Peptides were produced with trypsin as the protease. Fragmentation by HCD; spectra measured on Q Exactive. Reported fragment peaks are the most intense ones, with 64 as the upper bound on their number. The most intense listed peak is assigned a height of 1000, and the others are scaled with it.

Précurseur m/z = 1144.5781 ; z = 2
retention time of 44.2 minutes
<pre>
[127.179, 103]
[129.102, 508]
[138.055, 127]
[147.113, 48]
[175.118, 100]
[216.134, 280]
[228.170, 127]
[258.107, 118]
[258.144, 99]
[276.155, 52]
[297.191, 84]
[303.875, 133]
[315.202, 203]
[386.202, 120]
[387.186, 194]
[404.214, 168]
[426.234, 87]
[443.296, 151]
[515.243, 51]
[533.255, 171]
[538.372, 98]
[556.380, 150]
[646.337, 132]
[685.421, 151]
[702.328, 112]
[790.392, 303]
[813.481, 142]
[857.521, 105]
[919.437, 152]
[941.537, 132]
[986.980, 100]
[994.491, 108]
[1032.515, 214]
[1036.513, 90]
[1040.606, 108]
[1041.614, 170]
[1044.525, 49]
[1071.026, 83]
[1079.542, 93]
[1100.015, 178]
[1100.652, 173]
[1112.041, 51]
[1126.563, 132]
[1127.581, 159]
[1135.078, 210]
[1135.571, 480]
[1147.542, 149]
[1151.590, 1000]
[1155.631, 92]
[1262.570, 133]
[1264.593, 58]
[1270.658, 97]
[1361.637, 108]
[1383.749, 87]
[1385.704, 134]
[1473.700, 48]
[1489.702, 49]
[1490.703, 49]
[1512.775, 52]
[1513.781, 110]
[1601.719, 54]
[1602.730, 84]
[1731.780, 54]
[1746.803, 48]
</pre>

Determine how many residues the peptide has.
Residues: 20.

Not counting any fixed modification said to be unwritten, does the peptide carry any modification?
Negative.

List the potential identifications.
AKTKLEQQVDDLEGSLEQEK
Reliability: 90%
Not ruled out: none

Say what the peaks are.
y1-H2O: 129.102
y1: 147.113
y2-H2O: 258.144
y2: 276.155
y3-H2O: 386.202
y3-NH3: 387.186
y3: 404.214
y4-H2O: 515.243
y4: 533.255
y5: 646.337
y7: 790.392
y8: 919.437
y17++: 994.491
y9: 1032.515
y18-NH3++: 1036.513
p-H2O++: 1135.571
y10: 1147.542
y11: 1262.570
y12: 1361.637
y13: 1489.702
y13 isotope: 1490.703
y15: 1746.803

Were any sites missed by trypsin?
No cut occurred after K2 and K4, so the count is 2.

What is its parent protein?
Myosin-4 (MYH4, Q9Y623), residues 1027 to 1046 (shared; other genes: 1).

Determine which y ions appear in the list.
y1, y2, y3, y4, y5, y7, y8, y9, y10, y11, y12, y13, y15 and y17.